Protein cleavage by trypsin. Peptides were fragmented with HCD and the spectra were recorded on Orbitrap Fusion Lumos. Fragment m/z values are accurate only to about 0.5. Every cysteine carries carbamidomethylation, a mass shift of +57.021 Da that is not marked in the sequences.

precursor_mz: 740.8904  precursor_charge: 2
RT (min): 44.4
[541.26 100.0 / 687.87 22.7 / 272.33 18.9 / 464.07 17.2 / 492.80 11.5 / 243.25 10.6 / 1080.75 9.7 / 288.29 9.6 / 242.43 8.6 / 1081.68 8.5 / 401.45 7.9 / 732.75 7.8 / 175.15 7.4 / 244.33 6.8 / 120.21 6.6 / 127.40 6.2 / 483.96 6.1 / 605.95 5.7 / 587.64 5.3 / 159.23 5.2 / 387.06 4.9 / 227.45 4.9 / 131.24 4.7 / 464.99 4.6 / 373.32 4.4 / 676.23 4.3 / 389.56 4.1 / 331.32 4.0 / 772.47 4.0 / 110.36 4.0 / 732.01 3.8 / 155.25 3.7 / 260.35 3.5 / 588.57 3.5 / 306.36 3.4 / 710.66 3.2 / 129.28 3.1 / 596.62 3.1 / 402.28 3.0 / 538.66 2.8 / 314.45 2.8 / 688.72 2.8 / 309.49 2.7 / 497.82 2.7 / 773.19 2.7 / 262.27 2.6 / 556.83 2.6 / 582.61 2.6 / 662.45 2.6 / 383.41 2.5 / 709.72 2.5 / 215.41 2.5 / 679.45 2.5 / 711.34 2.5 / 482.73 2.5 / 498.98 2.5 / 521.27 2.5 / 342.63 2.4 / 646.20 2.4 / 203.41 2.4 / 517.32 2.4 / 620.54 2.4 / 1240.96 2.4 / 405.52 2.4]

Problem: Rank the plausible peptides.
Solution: SALEPGPGPSAQTIR, probability 99%

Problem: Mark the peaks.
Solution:
ion	m/z
a2	131.24
b2	159.23
y1	175.15
b3	272.33
y2	288.29
a4	373.32
b4-H2O	383.41
b4	401.45
b4+i	402.28
y9^2	464.07
y4	517.32
y11^2	541.26
prec-H2O^2	732.01
y11	1080.75

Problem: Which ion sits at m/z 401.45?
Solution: m/z 401.45 is labelled b4, which refers to the first 4 residues (SALE), charge 1+.